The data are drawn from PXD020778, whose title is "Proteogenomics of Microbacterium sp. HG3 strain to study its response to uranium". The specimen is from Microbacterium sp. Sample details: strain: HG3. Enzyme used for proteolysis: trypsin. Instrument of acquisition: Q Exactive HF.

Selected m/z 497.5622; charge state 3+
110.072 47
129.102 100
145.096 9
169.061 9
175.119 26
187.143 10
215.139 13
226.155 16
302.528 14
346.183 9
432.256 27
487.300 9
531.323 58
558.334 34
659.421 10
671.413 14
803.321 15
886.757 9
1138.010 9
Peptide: M[Oxidation]GDM[Oxidation]SEHIAQLAR, probability 0.90
PTMs: oxidation on M1 and oxidation on M4; Monoisotopic mass: 1489.6653 Da; Precursor error: -0.4 ppm; Matched intensity: 30%; Bonds covered: 4 of 12; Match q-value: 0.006; Observed mass: 1489.665 Da; Residues the ladder does not order: M1-H7, Q10-A12
Assignments: 110.072 -> imm(H), 175.119 -> y(1), 487.300 -> y(4), 558.334 -> y(5), 671.413 -> y(6)